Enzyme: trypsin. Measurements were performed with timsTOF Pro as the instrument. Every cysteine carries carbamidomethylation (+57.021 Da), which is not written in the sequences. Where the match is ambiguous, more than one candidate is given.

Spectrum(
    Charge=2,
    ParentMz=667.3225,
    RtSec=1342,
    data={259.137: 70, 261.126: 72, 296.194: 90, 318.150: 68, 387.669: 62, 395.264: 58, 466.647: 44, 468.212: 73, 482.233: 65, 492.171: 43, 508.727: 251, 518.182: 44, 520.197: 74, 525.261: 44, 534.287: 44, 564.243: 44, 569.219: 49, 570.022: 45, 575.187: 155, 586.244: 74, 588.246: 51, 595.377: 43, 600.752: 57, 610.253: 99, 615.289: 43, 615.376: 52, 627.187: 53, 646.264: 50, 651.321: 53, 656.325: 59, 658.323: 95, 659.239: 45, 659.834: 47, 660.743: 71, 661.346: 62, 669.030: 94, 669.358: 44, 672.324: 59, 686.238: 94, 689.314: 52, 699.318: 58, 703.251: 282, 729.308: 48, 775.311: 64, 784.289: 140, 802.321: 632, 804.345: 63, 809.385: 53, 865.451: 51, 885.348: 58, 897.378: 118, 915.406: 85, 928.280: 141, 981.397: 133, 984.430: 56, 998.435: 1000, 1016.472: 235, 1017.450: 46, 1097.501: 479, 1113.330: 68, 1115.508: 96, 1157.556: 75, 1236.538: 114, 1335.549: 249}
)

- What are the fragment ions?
  m/z 575.187: b5
m/z 703.251: b6 +Q
m/z 802.321: b7 +V
m/z 915.406: b8 +I
m/z 1016.472: b9 +T
m/z 1115.508: b10 +V
m/z 686.238: b6-NH3
m/z 897.378: b8-H2O
m/z 998.435: b9-H2O
m/z 1097.501: b10-H2O
m/z 658.323: precursor-H2O 2+

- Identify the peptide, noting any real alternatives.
  #1 TDDQDQVITVLS (99%)

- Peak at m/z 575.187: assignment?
  The ion observed at m/z 575.187 is b5. It represents the first 5 residues (TDDQD), charge 1+.

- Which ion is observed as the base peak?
  You are looking at b9-H2O at m/z 998.435, which corresponds to the first 9 residues (TDDQDQVIT), charge 1+ after loss of water.